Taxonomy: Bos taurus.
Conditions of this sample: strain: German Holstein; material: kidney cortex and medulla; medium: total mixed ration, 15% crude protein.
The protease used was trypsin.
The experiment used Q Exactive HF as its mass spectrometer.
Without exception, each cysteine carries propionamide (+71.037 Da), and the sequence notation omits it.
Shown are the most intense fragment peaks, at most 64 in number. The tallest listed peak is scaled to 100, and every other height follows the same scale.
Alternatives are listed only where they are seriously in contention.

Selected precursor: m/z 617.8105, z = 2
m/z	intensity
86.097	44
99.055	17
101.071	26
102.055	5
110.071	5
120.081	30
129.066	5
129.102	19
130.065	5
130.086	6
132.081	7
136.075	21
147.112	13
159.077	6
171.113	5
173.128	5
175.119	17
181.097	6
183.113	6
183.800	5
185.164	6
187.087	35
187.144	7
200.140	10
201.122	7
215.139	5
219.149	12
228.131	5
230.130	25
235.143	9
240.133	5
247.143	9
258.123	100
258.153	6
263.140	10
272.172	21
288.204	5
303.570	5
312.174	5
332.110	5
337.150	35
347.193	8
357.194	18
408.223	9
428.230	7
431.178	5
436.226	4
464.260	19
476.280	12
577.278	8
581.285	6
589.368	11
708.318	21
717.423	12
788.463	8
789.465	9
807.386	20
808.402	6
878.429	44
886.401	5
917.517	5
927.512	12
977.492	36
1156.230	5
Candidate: AWVAVMTEAEK
P(correct): 0.99
Modified residues: none | Elemental formula: C55H87N13O17S | Intensity explained: 38% | Taxon: Bos taurus | Measured neutral mass: 1233.606 Da
Assignments:
102.055,immonium E
129.102,y(1)-H2O
130.086,y(1)-NH3
147.112,y(1)
230.130,a(2)
258.123,b(2)
347.193,y(3)
357.194,b(3)
428.230,b(4)
431.178,int TEAE
577.278,y(5)
708.318,y(6)
807.386,y(7)
878.429,y(8)
977.492,y(9)